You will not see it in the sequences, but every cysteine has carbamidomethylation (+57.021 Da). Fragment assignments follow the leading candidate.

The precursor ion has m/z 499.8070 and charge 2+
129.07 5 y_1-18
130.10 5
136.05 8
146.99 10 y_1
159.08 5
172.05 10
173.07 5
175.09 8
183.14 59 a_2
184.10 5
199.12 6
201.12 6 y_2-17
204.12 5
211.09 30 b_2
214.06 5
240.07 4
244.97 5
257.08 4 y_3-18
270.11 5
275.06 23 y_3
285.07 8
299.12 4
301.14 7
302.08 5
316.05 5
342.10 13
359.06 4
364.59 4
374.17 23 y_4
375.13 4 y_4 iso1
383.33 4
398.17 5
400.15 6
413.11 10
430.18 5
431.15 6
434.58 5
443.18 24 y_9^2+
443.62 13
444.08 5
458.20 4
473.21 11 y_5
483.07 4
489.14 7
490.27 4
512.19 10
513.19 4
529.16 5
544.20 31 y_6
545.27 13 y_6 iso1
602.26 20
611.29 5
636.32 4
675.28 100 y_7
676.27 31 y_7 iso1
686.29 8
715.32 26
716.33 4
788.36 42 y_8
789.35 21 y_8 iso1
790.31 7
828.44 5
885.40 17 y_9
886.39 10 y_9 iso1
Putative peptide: IPIMAVVGAK (99%)
Modified residues: none
Chemical formula: C46H83N11O11S
Bond coverage: 8 of 9
Measured neutral mass: 997.599 Da

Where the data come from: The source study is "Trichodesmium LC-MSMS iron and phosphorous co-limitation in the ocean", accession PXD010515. The sample is from Trichodesmium erythraeum IMS101. Sample conditions: strain: IMS101. Protein digestion was performed with trypsin. What were the spectra measured on? Orbitrap Fusion. Fragment tolerance: 0.5 m/z.